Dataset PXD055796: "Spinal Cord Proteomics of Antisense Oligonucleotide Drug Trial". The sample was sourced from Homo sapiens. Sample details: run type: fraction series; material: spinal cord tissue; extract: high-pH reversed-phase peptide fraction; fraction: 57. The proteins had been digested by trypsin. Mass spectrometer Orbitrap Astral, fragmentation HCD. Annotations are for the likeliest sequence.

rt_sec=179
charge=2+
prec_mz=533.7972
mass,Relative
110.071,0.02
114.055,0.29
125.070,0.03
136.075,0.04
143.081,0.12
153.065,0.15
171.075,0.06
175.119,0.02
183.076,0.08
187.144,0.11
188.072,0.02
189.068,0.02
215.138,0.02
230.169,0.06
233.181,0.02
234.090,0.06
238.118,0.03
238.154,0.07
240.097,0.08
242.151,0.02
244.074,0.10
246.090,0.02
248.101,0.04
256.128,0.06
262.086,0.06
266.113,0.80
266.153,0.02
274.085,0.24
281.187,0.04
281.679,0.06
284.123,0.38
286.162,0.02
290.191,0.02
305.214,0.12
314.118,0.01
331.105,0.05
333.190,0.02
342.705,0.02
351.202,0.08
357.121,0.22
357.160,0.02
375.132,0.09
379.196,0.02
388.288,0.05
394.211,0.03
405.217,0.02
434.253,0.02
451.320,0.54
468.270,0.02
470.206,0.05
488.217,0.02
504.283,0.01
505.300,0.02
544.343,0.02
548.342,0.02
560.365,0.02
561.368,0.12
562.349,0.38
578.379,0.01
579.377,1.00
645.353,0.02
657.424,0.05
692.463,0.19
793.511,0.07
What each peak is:
- y1+ +K[TMTpro], 451.320
- y5+, 793.511
- b1+ +[Acetyl]-A, 114.055
- b2+ +C[Carbamidomethyl], 274.085
- b3+ +G, 331.105
- y6-H2O++, 468.270
- a2+, 246.090
- whole tag, 305.214
Potential peptides:
1. [Acetyl]-AC[Carbamidomethyl]GATLK[TMTpro] 0.90
Modified residues: acetylation on the N-terminus, carbamidomethylation on C2 and a TMTpro tag on K7 | Molecular formula: C39[13C]7H80N10[15N]2O14S | Error: -1.4 ppm | Precursor neutral mass: 1065.580 Da | Residues whose order the peaks leave open: A4-L6